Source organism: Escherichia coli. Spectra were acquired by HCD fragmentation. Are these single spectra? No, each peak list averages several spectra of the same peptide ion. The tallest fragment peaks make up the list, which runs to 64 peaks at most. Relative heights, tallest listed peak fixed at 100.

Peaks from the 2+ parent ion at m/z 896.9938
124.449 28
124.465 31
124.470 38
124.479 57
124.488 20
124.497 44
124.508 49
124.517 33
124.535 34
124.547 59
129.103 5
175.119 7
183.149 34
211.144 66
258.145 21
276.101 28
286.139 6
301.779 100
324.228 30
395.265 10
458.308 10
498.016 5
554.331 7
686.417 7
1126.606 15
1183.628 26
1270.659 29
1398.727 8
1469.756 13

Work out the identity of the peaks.
y1 175.119
a2 183.149
b2 211.144
internal DVA 286.139
b3 324.228
b4 395.265
y4 458.308
y6 686.417
y10 1126.606
y11 1183.628
y12 1270.659
y13 1398.727
y14 1469.756

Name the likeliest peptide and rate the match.
* PLLAQSGPLDDIDVALR (confidence 99%)

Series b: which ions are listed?
b2, b3 and b4.

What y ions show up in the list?
y1, y4, y6, y10, y11, y12, y13 and y14.

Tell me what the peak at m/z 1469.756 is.
Ion y14 is the peak at m/z 1469.756: the last 14 residues (AQSGPLDDIDVALR), charge 1+.